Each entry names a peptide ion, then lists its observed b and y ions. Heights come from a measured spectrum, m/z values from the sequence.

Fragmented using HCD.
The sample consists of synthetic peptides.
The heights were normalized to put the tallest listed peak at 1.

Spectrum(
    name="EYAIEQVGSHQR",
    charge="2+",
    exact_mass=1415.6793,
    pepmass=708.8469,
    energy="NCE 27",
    mass_to_charge=[175.12,293.11,303.18,364.15,406.21,440.24,470.73,477.23,527.27,562.79,584.29,606.28,644.33,683.36,734.34,811.42,833.40,890.43,940.46,1053.54,1114.52,1124.58,1242.57],
    i=[0.10,0.22,0.14,0.57,0.02,0.13,0.11,0.17,0.44,0.55,0.87,0.10,0.14,0.45,0.10,0.56,0.12,0.02,1.00,0.28,0.05,0.21,0.04],
    annotation=["y1","b2","y2","b3","y7²⁺","y3","y8²⁺","b4","y4","y10²⁺","y5","b5","y11²⁺","y6","b6","y7","b7","b8","y8","y9","b10","y10","b11"]
)

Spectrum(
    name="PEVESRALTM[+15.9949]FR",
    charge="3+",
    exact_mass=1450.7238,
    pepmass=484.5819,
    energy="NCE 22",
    mass_to_charge=[227.10,326.17,349.68,455.21,499.27,563.79,565.78,570.27,613.32,677.84,698.35],
    i=[0.29,0.05,0.02,0.06,0.25,0.21,0.01,0.02,1.00,0.68,0.12],
    annotation=["b2","b3","b6²⁺","b4","y8²⁺","y9²⁺","b10²⁺","y4","y10²⁺","y11²⁺","b6"]
)

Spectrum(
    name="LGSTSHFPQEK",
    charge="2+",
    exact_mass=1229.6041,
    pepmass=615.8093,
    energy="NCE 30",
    mass_to_charge=[147.11,258.14,276.16,393.20,487.24,501.27,583.28,648.34,730.35,785.39,955.46,973.47,1084.51],
    i=[0.38,0.30,0.19,0.13,0.19,1.00,0.29,0.51,0.39,0.34,0.12,0.10,0.19],
    annotation=["y1","b3","y2","y6²⁺","y8²⁺","y4","b6","y5","b7","y6","b9","y8","b10"]
)

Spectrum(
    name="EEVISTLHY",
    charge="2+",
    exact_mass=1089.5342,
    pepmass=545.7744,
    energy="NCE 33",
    mass_to_charge=[182.08,259.09,319.14,358.16,367.20,432.22,533.27,620.30,733.39,832.46],
    i=[0.02,0.61,1.00,0.12,0.02,0.15,0.15,0.91,0.40,0.18],
    annotation=["y1","b2","y2","b3","y6²⁺","y3","y4","y5","y6","y7"]
)

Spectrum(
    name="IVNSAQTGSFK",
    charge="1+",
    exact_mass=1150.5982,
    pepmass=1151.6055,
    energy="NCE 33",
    mass_to_charge=[147.11,213.16,294.18,327.20,381.21,414.23,438.23,485.27,539.28,613.33,667.34,714.38,738.38,771.40,825.41,858.43,939.45,1038.52],
    i=[0.06,0.14,0.10,0.19,0.11,0.17,0.45,0.22,1.00,0.11,0.45,0.11,0.34,0.05,0.31,0.07,0.43,0.08],
    annotation=["y1","b2","y2","b3","y3","b4","y4","b5","y5","b6","y6","b7","y7","b8","y8","b9","y9","y10"]
)

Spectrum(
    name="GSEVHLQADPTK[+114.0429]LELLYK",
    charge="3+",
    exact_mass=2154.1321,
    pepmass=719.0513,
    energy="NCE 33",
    mass_to_charge=[145.06,147.11,274.10,310.18,423.26,510.23,510.81,536.34,561.33,609.86,623.31,665.39,689.34,751.37,778.47,810.40,822.41,891.99,937.44,1020.61,1121.66,1135.54,1218.71],
    i=[0.05,0.39,0.10,0.47,0.15,0.34,0.05,0.18,0.06,0.78,0.41,0.27,0.04,0.22,0.46,0.04,0.21,0.09,1.00,0.23,0.16,0.11,0.11],
    annotation=["b2","y1","b3","y2","y3","b5","y7²⁺","y4","y8²⁺","y9²⁺","b6","y5","b12²⁺","b7","y6","b14²⁺","b8","y14²⁺","b9","y7","y8","b11","y9"]
)

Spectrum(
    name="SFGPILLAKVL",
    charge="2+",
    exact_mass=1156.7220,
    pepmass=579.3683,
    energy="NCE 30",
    mass_to_charge=[132.10,231.17,235.11,292.13,359.27,430.30,433.81,462.32,502.27,543.39,615.35,656.47,728.43,769.55,799.47,866.61,923.63,927.57,1026.63],
    i=[0.77,0.42,0.79,0.32,0.56,0.77,0.78,0.18,0.17,0.69,0.13,1.00,0.09,0.21,0.19,0.24,0.81,0.16,0.13],
    annotation=["y1","y2","b2","b3","y3","y4","y8²⁺","y9²⁺","b5","y5","b6","y6","b7","y7","b8","y8","y9","b9","b10"]
)

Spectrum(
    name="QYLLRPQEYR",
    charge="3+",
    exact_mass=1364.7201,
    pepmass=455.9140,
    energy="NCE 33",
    mass_to_charge=[175.12,292.13,338.18,346.67,424.72,467.22,481.26,537.81,595.28,596.31,619.34,692.34],
    i=[0.11,0.01,0.33,0.08,0.38,0.04,0.94,1.00,0.03,0.02,0.18,0.27],
    annotation=["y1","b2","y2","y5²⁺","y6²⁺","y3","y7²⁺","y8²⁺","y4","b9²⁺","y9²⁺","y5"]
)